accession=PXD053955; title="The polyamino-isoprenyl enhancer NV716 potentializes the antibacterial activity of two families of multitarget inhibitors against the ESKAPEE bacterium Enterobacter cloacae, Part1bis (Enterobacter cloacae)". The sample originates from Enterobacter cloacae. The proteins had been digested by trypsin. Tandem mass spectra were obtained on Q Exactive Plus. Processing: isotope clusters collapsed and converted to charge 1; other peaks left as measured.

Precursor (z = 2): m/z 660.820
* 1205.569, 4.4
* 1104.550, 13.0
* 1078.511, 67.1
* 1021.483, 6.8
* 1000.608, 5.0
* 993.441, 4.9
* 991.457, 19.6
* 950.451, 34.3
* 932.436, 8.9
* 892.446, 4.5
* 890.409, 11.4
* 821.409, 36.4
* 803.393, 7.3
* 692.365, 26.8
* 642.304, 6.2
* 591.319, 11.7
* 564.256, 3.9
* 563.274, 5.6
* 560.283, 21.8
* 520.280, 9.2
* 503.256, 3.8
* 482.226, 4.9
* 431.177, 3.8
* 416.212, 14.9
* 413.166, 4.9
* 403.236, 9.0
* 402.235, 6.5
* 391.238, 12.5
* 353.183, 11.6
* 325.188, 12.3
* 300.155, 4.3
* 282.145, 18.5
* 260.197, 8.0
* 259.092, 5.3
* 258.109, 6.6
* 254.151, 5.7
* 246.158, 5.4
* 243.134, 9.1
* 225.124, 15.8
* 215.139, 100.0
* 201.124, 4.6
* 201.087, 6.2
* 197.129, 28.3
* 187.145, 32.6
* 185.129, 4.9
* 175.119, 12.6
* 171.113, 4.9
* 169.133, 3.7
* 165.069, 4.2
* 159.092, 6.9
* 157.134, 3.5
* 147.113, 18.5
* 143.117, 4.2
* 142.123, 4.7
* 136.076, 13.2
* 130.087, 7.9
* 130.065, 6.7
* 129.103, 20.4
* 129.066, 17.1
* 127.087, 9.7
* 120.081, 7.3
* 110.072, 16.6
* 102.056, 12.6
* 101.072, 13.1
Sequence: EIGAEETAEMLK
How sure: 0.99
Monoisotopic mass: 1319.6279 Da | Share of listed intensity explained: 62% | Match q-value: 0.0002 | Protein match: NAD(P) transhydrogenase subunit beta (pntB, A0A7H8UHE8) | Residues: 293-304 | Taxon: Enterobacter cloacae | Residues whose order the peaks leave open: E1-I2
Marked peaks: a2 = 215.139; y10 = 1078.511; y7 = 821.409; y8 = 950.451; y6 = 692.365; y1-18 = 129.103; b3-18 = 282.145; y1 = 147.113; internal GA = 129.066; b2-18 = 225.124; internal GA-28 = 101.072; a1 = 102.056; y3 = 391.238; y5 = 591.319; b4-18 = 353.183; y4 = 520.280; b2 = 243.134; y8-18 = 932.436; y2 = 260.197; y1-17 = 130.087; y7-18 = 803.393; y9 = 1021.483; internal GAE = 258.109; internal AE = 201.087; internal EE = 259.092; internal IG = 171.113; b5-18 = 482.226; b3 = 300.155; internal IG-28 = 143.117; internal AEET = 431.177; y4-17 = 503.256